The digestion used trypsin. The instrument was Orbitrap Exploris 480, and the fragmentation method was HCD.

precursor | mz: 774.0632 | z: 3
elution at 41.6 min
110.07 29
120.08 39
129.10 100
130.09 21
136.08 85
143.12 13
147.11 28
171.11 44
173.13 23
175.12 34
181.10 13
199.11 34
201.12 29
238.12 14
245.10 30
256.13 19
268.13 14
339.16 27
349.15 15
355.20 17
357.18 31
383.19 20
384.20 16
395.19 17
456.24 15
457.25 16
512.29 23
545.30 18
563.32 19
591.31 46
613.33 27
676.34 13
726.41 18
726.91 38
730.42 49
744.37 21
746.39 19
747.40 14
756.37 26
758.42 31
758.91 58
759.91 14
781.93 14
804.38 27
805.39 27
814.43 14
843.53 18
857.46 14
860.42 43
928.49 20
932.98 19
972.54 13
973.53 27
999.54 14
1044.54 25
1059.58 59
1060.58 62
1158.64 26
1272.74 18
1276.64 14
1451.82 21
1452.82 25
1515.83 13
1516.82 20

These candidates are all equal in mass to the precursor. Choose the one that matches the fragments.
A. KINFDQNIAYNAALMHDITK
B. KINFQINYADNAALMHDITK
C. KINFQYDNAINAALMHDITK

Selected: A, KINFDQNIAYNAALMHDITK.

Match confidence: confident, 99%
Peak labels: imm(H) 110.07, imm(F) 120.08, y1-H2O+ 129.10, y1-NH3+ 130.09, imm(Y) 136.08, y1+ 147.11, y8-NH3++ 456.24, y5+ 613.33, y6+ 744.37, b6+ 746.39, y7+ 857.46, b7+ 860.42, y8+ 928.49, b8+ 973.53, y9+ 999.54, b9+ 1044.54, y11+ 1276.64